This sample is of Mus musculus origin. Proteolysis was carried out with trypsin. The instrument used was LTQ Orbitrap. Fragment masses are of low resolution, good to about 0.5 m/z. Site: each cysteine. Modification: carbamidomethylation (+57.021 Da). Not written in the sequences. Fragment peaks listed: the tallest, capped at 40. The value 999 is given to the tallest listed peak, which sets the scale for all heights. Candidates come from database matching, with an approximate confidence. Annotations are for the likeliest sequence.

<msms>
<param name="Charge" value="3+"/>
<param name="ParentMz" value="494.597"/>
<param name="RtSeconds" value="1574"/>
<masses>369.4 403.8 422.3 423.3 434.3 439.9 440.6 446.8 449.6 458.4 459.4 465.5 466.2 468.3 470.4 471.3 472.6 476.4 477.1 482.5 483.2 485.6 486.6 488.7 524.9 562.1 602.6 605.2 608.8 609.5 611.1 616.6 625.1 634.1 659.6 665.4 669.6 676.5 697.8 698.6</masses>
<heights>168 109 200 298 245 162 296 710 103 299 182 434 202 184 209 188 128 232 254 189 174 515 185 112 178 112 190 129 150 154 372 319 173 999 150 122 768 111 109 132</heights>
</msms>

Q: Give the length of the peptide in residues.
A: Residues: 15.

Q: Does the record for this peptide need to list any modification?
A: Yes - a heavy SILAC label on K15.

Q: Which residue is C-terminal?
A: The residue is lysine (K).

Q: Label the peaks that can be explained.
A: y4 434.3; y6 676.5; y10++ 562.1; y12++ 634.1; y13++ 669.6; y13+++ 446.8; y14++ 697.8; b9++ 403.8; b10++ 468.3; b11++ 524.9; b13++ 608.8; b14++ 665.4

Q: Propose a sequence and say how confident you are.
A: SGAGSHATHELPAIK(+6.02)
P(correct): 99%

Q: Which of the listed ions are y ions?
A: y4, y6, y10, y12, y13 and y14.

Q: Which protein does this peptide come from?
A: Unconventional prefoldin RPB5 interactor (Uri1, Q3TLD5), residues 369 to 383.